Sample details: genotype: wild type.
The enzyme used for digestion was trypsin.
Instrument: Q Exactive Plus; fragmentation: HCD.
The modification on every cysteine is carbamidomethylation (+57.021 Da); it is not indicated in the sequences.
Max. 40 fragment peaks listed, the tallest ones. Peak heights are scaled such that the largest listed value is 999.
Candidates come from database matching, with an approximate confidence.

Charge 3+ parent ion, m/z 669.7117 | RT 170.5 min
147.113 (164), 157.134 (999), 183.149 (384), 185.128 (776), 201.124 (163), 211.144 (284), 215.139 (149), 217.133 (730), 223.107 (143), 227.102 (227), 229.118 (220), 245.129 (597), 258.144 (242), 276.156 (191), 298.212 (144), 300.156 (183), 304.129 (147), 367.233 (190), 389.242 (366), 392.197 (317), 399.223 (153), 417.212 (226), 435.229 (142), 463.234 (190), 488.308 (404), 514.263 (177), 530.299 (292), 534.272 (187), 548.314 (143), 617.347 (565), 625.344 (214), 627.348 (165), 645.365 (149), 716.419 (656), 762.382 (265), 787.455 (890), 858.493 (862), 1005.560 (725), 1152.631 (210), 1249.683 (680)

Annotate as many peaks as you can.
{"147.113": "y1 +K", "276.156": "y2 +E", "389.242": "y3 +L", "488.308": "y4 +V", "617.347": "y5 +E", "716.419": "y6 +V", "787.455": "y7 +A", "858.493": "y8 +A", "1005.560": "y9 +F", "1152.631": "y10 +F", "1249.683": "y11 +P", "625.344": "y11(2+)", "185.128": "b2 +AL", "298.212": "b3 +L", "645.365": "b6 +SYP", "258.144": "y2-H2O", "367.233": "b4-H2O", "530.299": "b5-H2O", "627.348": "b6-H2O", "157.134": "a2", "183.149": "PL-CO internal", "201.124": "LS internal", "211.144": "PL internal", "217.133": "PF-CO internal", "229.118": "VE internal", "245.129": "PF internal", "300.156": "AVE internal", "392.197": "PFF internal", "399.223": "AVEV internal", "463.234": "PFFA internal", "534.272": "PFFAA internal"}

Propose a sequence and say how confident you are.
- ALLSYPLPFFAAVEVLEK: 99%

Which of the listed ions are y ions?
y1, y2, y3, y4, y5, y6, y7, y8, y9, y10 and y11.

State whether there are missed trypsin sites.
None present.

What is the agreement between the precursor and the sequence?
Since the calculated m/z is 669.7116, the error works out to +0.2 ppm.